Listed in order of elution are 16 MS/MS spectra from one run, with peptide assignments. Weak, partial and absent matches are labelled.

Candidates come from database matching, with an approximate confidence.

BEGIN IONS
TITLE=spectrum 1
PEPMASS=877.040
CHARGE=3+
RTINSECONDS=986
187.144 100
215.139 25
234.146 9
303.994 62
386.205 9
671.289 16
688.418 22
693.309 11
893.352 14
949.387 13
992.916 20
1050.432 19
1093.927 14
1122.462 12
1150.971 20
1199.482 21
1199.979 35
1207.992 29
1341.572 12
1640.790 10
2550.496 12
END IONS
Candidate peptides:
* TLNGGSDAQDSNQPQHNGDSNEESK (fairly high, 90%)
Peak identities:
- y2, 234.15
- y6, 693.31
- y12, 1341.57
- y12++, 671.29
- y18++, 992.92
- y19++, 1050.43
- y21++, 1122.46
- y22++, 1150.97
- y23++, 1207.99
- b2, 215.14
- b4, 386.21
- y23-NH3++, 1199.48
- a2, 187.14
- y23-NH3++ iso1, 1199.98

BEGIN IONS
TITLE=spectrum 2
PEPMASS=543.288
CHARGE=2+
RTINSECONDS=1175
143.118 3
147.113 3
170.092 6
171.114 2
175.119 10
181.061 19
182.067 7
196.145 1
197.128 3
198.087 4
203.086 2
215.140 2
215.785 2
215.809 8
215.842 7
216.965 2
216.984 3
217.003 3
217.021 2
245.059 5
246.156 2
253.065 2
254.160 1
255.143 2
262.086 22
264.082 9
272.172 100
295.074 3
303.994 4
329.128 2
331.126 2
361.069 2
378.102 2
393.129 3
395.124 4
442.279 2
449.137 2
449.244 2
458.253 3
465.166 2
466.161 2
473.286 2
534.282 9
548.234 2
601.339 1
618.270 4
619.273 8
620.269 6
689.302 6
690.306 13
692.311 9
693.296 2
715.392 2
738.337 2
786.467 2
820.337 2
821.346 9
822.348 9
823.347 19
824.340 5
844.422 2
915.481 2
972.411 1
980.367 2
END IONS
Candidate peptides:
* QLENQQVAR (fairly high, 90%)
Peak identities:
- y1, 175.12
- y2, 246.16
- y4, 473.29
- y5, 601.34
- y6, 715.39
- y7, 844.42
- parent-H2O++, 534.28

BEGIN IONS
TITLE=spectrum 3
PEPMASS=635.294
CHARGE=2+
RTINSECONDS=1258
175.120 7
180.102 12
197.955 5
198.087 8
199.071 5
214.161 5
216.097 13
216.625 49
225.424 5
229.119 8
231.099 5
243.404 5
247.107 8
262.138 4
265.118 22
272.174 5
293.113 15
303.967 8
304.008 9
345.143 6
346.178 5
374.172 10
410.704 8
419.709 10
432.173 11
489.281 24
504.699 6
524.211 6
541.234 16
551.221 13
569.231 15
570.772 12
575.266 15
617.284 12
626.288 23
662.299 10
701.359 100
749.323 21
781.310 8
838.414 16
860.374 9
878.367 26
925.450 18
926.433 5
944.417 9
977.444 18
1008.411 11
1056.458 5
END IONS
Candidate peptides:
* [Acetyl]-SSQSHPDGLSGR (high, 99%)
Peak identities:
- y1, 175.12
- y5, 489.28
- y7, 701.36
- y8, 838.41
- y8++, 419.71
- y9, 925.45
- y11++, 570.77
- b3, 345.14
- b4, 432.17
- b5, 569.23
- b7, 781.31
- y8-H2O++, 410.70
- b2-H2O, 199.07
- b5-H2O, 551.22
- a5, 541.23
- parent-H2O++, 626.29
- SQ-H2O internal, 198.09
- SQ internal, 216.10

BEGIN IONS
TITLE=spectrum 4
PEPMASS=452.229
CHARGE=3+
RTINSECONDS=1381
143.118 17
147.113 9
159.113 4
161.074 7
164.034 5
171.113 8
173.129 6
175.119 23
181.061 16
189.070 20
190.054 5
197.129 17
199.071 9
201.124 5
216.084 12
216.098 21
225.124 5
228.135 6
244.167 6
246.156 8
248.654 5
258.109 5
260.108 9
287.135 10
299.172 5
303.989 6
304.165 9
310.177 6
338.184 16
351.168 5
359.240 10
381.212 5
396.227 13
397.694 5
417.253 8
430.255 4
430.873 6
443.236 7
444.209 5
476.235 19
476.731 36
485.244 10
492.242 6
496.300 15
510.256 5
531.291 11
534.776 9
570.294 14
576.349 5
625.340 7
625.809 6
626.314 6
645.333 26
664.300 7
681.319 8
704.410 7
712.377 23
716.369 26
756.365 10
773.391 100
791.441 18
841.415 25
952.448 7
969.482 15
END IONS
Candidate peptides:
* SQAVQESEHLAR (high, 99%)
Peak identities:
- y1, 175.12
- y2, 246.16
- y3, 359.24
- y4, 496.30
- y4++, 248.65
- y5, 625.34
- y6, 712.38
- y7, 841.42
- y8, 969.48
- y8++, 485.24
- y9++, 534.78
- y10++, 570.29
- b2, 216.10
- b3, 287.14
- y5-H2O++, 304.17
- y8-NH3, 952.45
- y8-H2O++, 476.24
- y8-NH3++, 476.73
- y11-NH3++, 625.81
- b2-NH3, 199.07
- QAV internal, 299.17
- VQES internal, 444.21
- y11-NH3++ iso1, 626.31

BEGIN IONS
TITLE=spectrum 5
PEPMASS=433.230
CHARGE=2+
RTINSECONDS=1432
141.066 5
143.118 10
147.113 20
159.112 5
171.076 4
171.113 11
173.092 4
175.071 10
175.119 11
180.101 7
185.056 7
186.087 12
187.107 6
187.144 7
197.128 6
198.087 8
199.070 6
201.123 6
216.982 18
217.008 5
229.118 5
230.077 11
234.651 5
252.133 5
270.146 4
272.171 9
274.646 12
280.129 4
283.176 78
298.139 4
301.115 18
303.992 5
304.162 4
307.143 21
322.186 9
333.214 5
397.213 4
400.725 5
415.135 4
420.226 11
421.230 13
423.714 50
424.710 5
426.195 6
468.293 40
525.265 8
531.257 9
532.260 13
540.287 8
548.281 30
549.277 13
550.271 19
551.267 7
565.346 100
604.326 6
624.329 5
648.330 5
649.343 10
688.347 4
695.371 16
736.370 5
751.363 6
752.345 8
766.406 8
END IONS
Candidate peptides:
* AGGDPPVPR (high, 99%)
Peak identities:
- y1, 175.12
- y2, 272.17
- y4, 468.29
- y4++, 234.65
- y5, 565.35
- y5++, 283.18
- b3, 186.09
- b4, 301.12
- GGD internal, 230.08

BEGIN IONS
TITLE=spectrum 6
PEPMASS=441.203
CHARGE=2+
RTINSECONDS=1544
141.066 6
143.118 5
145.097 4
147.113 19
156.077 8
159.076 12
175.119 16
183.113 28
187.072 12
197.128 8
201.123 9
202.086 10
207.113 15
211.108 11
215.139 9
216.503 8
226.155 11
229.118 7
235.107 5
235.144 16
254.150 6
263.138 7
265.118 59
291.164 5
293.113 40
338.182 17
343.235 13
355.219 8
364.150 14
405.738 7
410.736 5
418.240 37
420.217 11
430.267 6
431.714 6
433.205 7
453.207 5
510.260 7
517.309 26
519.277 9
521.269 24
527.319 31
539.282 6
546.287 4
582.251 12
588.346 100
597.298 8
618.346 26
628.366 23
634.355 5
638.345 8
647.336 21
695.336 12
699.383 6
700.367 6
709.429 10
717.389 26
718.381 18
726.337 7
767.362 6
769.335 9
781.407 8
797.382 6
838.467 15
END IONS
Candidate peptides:
* GEIEDYR (fairly high, 90%)
Peak identities:
- y1, 175.12
- y2, 338.18
- y3, 453.21
- y4, 582.25
- y5, 695.34
- b2, 187.07
- a2, 159.08
Likely also present: YEAVGSVR [z=2] - b2 293.11, b3 364.15, y4 418.24, y5 517.31, y6 588.35, y7 717.39

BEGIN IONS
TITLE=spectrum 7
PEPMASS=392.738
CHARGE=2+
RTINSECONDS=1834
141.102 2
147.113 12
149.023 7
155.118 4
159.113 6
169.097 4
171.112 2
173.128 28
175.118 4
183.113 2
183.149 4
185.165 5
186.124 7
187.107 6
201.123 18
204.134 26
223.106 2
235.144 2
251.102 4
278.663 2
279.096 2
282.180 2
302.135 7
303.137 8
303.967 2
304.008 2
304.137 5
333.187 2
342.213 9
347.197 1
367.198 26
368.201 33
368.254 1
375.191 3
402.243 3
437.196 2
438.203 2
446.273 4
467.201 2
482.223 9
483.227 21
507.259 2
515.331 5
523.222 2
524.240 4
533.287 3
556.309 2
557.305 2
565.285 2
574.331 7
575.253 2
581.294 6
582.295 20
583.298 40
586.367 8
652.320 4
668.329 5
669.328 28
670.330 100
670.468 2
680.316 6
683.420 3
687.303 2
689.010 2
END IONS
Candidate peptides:
* TPAVIQR (medium, 80%)
* PTALGGLR (very low, 5%)
* none of these (very low, 15%)
The fragments do not clearly separate these candidates.
Peak identities for the leading candidate:
- y1, 175.12
- y4, 515.33
- y5, 586.37
- y6, 683.42
- y6++, 342.21
- a2, 171.11

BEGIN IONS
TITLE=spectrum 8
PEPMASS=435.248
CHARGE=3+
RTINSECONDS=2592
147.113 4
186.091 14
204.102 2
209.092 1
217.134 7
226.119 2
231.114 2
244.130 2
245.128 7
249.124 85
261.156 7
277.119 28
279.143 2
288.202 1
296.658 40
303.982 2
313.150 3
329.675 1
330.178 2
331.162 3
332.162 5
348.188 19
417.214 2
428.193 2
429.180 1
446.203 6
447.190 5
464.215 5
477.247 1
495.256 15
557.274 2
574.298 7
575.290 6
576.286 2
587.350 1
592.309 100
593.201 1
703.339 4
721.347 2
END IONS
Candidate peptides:
* MAQHNVLLHLK (low, 60%)
* none of these (low, 40%)
Peak identities:
- y1, 147.11
Likely also present: FEPFSNK [z=2] - y2 261.16, b2 277.12, y3 348.19, y4 495.26, y5 592.31, y6 721.35

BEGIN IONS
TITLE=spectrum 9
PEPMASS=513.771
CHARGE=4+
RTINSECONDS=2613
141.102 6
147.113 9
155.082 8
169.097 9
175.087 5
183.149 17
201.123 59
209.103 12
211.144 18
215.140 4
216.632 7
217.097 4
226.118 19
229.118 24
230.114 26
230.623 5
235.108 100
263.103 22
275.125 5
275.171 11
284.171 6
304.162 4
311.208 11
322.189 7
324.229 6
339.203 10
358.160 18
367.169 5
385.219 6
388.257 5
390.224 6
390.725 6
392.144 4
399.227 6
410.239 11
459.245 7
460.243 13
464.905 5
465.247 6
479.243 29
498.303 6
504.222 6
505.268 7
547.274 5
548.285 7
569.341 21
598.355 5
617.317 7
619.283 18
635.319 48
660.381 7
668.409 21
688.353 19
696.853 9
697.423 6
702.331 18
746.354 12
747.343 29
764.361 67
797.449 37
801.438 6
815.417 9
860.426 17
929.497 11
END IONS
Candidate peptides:
* AHILEQHPHTLDLSPSEK (fairly high, 90%)
Peak identities:
- y1, 147.11
- y4, 460.24
- y4++, 230.62
- y5, 547.27
- b2, 209.10
- b3, 322.19
- b12++, 696.85
- b12+++, 464.91
Likely also present: APIQWEER [z=2] - b2 169.10, y2 304.16, b4 410.24, y4 619.28, y5 747.34, y6 860.43

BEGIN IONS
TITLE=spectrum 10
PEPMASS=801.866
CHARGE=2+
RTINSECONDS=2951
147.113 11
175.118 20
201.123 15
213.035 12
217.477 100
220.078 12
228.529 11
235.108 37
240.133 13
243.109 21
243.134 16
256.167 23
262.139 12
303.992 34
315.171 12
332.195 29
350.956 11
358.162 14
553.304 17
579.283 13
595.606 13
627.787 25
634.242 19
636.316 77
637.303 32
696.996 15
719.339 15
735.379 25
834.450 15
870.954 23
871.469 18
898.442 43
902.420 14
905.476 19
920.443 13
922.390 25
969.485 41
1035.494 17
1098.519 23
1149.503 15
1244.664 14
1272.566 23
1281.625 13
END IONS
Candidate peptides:
* DFNQEAYVGGTM[Oxidation]VR (high, 99%)
Peak identities:
- y1, 175.12
- y5, 579.28
- y6, 636.32
- y7, 735.38
- y8, 898.44
- y9, 969.49
- y10, 1098.52
- b5, 634.24
- y9-CH4SO, 905.48
- a2, 235.11

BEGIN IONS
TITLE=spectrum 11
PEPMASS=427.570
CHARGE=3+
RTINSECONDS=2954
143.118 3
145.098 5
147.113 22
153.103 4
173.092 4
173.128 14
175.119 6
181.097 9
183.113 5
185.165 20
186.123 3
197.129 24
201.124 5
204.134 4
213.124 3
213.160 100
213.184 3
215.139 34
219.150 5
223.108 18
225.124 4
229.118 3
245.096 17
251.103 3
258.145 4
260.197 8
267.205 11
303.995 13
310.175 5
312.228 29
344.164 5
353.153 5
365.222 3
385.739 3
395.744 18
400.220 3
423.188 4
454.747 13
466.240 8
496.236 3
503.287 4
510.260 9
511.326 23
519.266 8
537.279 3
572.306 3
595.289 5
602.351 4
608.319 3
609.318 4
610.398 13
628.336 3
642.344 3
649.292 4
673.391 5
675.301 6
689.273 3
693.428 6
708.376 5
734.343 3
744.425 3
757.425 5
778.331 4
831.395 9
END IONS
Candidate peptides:
* HSQLAAAVENLK (fairly high, 90%)
Peak identities:
- y1, 147.11
- y2, 260.20
- y4, 503.29
- y5, 602.35
- y6, 673.39
- y7, 744.43
- b3, 353.15
- b4, 466.24
- b5, 537.28
- b6, 608.32
- b5-H2O, 519.27

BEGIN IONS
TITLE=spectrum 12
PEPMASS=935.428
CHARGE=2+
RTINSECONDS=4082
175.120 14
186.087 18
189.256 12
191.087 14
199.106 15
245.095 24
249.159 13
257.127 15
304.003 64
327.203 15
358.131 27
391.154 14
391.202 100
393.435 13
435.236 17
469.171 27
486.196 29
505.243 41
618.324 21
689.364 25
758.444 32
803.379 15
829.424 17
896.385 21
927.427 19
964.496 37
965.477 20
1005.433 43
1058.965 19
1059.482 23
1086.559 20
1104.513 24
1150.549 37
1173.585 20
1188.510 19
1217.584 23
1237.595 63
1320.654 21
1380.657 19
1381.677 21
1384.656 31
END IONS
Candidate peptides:
* DGGQQFSGEFQALNPM[Oxidation]K (high, 99%)
Peak identities:
- y3, 391.20
- y4, 505.24
- y5, 618.32
- y6, 689.36
- y8, 964.50
- y10, 1150.55
- y11, 1237.60
- y12, 1384.66
- b4, 358.13
- b5, 486.20
- y3-CH4SO, 327.20
- y10-CH4SO, 1086.56
- y11-CH4SO, 1173.59
- y12-CH4SO, 1320.65
- b5-NH3, 469.17
- GQ internal, 186.09
- PM[Oxidation] internal, 245.10
- QQ internal, 257.13

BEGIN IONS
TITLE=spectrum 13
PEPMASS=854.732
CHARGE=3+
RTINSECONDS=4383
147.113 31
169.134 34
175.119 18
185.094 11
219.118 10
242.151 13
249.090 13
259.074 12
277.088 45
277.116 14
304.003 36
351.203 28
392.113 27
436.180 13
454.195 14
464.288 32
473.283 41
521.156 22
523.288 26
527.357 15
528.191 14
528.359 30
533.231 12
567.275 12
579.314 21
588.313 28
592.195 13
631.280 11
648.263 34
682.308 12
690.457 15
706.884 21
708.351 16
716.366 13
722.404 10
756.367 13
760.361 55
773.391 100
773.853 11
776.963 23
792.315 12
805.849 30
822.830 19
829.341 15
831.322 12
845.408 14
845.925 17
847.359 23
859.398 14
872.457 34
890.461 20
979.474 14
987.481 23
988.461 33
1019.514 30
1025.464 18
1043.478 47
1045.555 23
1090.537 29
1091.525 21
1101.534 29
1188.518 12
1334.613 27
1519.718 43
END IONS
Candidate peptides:
* ESGPTLDM[Oxidation]PVPSSFNDVGQDGQLR (fairly high, 90%)
Peak identities:
- y1, 175.12
- y4, 473.28
- y5, 588.31
- y6, 716.37
- y7, 773.39
- y8, 872.46
- y9, 987.48
- y10, 1101.53
- y14, 1519.72
- y14++, 760.36
- b8, 847.36
- b10, 1043.48
- y7-NH3, 756.37
- b5-H2O, 454.20
- b6-H2O, 567.28
- b7-H2O, 682.31
- b8-H2O, 829.34
- b10-CH4SO, 979.47
- b10-H2O, 1025.46
- SSFN internal, 436.18
- PSSFND internal, 648.26

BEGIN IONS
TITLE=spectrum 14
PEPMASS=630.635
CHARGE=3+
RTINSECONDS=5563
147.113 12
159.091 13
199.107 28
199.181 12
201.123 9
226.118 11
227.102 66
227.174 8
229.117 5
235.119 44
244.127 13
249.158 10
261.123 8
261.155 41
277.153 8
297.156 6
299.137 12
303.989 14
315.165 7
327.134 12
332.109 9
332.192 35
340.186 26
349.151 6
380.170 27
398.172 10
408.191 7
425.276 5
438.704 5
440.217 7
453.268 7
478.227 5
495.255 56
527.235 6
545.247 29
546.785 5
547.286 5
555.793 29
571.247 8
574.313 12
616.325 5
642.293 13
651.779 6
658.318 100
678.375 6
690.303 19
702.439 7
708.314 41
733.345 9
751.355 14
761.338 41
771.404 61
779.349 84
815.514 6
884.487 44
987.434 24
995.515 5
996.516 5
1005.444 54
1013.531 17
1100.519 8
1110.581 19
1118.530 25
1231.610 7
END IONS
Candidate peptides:
* EVVFLDFNHFYGM[Oxidation]QK (medium, 80%)
* EVVFLDFNFHYGM[Oxidation]QK (very low, 5%)
* none of these (very low, 15%)
The peaks leave doubt about the order of one residue pair.
Peak identities for the leading candidate:
- y1, 147.11
- y5, 642.29
- y10++, 651.78
- y11++, 708.31
- b2, 229.12
- a2, 201.12
Likely also present: HPYFYAPELLYYANK [z=3] - b2 235.12, y2 261.16, y3 332.19, y4 495.26, b4 545.25, y5 658.32, y6 771.40, b6 779.35, y7 884.49, b8 1005.44, y8 1013.53, y9 1110.58, b9 1118.53, b10 1231.61

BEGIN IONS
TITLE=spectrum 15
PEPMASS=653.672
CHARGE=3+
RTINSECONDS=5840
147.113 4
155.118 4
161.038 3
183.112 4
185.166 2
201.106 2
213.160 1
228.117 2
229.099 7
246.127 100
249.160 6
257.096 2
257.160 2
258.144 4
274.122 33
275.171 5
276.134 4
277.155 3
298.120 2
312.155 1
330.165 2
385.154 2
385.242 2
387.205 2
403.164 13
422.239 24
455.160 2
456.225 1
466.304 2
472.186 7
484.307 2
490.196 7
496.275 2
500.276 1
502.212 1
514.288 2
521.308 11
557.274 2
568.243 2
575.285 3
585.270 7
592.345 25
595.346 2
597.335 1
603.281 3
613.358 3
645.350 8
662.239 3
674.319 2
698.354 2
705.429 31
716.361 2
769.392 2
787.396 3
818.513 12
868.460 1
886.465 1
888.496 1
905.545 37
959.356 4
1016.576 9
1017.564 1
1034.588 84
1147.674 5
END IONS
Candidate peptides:
* [Acetyl]-SNPFAHLVEPLDPAQPGK (low, 60%)
* none of these (low, 40%)
Peak identities:
- y1, 147.11
- y5, 500.28
- y6, 597.34
Likely also present: C[Carbamidomethyl]IESLIAVFQK [z=2] - b2 274.12, y2 275.17, b3 403.16, y3 422.24, b4 490.20, y4 521.31, y5 592.35, b5 603.28, y6 705.43, b6 716.36, y7 818.51, b8 886.47, y8 905.55, y9 1034.59, y10 1147.67

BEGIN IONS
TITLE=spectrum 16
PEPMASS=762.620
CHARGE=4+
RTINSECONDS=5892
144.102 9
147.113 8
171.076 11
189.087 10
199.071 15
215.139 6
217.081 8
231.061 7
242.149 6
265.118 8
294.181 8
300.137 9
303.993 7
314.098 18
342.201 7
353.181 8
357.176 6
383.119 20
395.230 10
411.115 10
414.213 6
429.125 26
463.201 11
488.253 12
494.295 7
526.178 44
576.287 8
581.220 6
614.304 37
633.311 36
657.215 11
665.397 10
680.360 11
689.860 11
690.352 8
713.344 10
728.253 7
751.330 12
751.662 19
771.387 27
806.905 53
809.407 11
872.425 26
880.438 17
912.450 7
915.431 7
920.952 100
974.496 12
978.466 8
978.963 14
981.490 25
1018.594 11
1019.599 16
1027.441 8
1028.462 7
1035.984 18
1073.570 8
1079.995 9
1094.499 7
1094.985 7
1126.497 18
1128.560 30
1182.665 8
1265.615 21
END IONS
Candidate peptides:
* QLQVTLIPTFDSVAM[Oxidation]HEWYEETHTR (low, 60%)
* none of these (low, 40%)
Peak identities:
- y10+++, 463.20
- y16++, 1027.44
- y18++, 1126.50
- y18+++, 751.33
- b2, 242.15
- y18-CH4SO++, 1094.50
- b3-NH3, 353.18
- b6-H2O, 665.40
- y18+++ iso1, 751.66
Likely also present: ESDDPMAYIHFTAEGEVTFK [z=3] - y1 147.11, b2 217.08, y2 294.18, y3 395.23, y4 494.30, y6 680.36, y7 809.41, y8 880.44, y9 981.49, y10 1128.56, y11 1265.62

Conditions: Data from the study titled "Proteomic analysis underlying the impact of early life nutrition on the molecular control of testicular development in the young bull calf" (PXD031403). Sample species: Bos taurus. Recorded for this sample: material: testes parenchyma. Digestion of the proteins employed trypsin. Fragmentation: HCD; instrument: Q Exactive.